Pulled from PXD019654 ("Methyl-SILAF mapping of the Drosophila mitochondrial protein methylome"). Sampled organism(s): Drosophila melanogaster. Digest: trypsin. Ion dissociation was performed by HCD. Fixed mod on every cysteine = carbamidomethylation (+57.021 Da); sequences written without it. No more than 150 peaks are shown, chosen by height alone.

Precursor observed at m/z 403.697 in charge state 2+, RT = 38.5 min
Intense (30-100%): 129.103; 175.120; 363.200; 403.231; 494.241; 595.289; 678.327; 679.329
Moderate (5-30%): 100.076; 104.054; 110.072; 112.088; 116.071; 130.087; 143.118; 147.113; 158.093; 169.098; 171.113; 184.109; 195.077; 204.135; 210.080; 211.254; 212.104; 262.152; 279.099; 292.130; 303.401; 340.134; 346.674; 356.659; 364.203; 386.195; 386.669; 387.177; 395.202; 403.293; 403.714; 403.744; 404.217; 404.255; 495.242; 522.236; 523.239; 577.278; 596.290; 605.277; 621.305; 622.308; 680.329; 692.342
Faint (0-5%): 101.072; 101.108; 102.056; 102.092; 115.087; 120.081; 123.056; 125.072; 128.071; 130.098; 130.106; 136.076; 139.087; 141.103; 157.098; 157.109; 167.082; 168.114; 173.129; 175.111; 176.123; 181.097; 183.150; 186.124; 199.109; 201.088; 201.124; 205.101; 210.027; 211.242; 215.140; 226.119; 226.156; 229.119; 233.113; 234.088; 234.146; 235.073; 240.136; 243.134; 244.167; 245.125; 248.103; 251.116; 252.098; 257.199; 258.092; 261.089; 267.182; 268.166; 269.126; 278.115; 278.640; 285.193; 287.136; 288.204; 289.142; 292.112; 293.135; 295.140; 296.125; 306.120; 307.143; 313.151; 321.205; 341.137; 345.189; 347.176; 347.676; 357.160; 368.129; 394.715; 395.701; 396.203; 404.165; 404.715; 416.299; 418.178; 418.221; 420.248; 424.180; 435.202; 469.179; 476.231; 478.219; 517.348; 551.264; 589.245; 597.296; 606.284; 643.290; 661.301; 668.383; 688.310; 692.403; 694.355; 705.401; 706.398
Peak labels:
immonium M: 104.05
immonium R-NH3: 112.09
y1-H2O: 157.11
y1-NH3: 158.09
y1: 175.12
y1 iso1: 176.12
a2: 184.11
b2-NH3: 195.08
b2: 212.10
y2-NH3: 245.13
y2: 262.15
y5-H2O++: 289.14
b3-H2O: 295.14
b3-NH3: 296.13
b3: 313.15
y3-H2O: 345.19
y6++: 346.67
y6++ iso1: 347.18
y6++ iso2: 347.68
y3: 363.20
y3 iso1: 364.20
y4-H2O: 476.23
y4: 494.24
y4 iso1: 495.24
y5-H2O: 577.28
y5: 595.29
y5 iso1: 596.29
y5 iso2: 597.30
y6: 692.34
Rank 1: NPTMTSR
Conf.: very high, 99%
Modifications: none | Calculated monoisotopic mass: 805.3752 Da | Matched intensity: 30% | Bond coverage: 6 of 6 | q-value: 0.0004 | Protein's organism: Drosophila melanogaster